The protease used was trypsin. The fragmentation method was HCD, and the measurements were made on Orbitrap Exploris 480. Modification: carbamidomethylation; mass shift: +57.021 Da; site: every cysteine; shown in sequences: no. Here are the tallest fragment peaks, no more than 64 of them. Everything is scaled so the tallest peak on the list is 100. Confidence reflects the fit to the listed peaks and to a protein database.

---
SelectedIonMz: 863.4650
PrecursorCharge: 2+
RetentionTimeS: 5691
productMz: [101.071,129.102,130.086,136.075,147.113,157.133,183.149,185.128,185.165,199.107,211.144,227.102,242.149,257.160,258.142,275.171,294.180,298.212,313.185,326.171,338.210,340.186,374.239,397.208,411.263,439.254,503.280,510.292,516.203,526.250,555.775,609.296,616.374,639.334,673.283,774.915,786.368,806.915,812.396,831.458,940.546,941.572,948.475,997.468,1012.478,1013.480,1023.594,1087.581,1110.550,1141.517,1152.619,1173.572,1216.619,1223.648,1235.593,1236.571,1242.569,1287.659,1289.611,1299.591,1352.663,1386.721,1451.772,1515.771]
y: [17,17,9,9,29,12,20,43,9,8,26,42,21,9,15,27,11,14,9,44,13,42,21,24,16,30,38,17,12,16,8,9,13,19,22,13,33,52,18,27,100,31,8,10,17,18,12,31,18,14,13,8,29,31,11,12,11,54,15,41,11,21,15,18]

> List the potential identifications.
IPEVAEM(ox)PNLIEVQK (prob. 0.90)

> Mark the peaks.
imm. Q (101.07) | y1-H2O (129.10) | y1-NH3 (130.09) | y1 (147.11) | a2 (183.15) | internal PE-CO (199.11) | b2 (211.14) | internal PE (227.10) | y2-H2O (257.16) | y2-NH3 (258.14) | y2 (275.17) | internal PEV (326.17) | b3 (340.19) | y3 (374.24) | internal PEVA (397.21) | a4 (411.26) | b4 (439.25) | y4 (503.28) | b5 (510.29) | internal PEVAE (526.25) | b6 (639.33) | internal PEVAEM(ox) (673.28) | y14-CH4SO^2+ (774.92) | b7 (786.37) | y14^2+ (806.92) | prec-CH4SO^2+ (831.46) | y8 (940.55) | b9 (997.47) | y9 (1087.58) | b10 (1110.55) | y10-CH4SO (1152.62) | y10 (1216.62) | y11 (1287.66) | b12 (1352.66) | y12 (1386.72) | y13-CH4SO (1451.77) | y13 (1515.77)

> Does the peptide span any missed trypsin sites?
Zero missed sites.

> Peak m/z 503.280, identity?
m/z 503.280 is identified as y4, representing the last 4 residues (EVQK), charge 1+.

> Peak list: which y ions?
y1, y2, y3, y4, y8, y9, y10, y11, y12, y13 and y14.